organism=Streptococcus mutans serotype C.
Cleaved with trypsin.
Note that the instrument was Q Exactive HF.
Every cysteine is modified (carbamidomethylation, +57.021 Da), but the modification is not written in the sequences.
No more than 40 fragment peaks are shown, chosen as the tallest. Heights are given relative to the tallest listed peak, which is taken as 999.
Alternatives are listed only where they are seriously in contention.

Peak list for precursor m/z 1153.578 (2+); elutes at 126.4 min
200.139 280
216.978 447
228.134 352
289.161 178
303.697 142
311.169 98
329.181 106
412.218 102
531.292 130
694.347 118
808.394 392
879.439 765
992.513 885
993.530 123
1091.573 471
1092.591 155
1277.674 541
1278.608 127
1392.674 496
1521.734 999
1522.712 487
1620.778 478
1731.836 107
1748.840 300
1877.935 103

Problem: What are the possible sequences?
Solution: NLTTQQVEDWVIANYLENR
Confidence: almost certain, 99%

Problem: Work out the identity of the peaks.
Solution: [(289.161, "y2"), (531.292, "y4"), (694.347, "y5"), (808.394, "y6"), (879.439, "y7"), (992.513, "y8"), (1091.573, "y9"), (1277.674, "y10"), (1392.674, "y11"), (1521.734, "y12"), (1620.778, "y13"), (1748.840, "y14"), (228.134, "b2"), (329.181, "b3"), (1731.836, "y14-NH3"), (311.169, "b3-H2O"), (412.218, "b4-H2O"), (200.139, "a2")]

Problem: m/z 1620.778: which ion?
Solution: mz=1620.778; ion=y13; description=the last 13 residues (VEDWVIANYLENR), charge 1+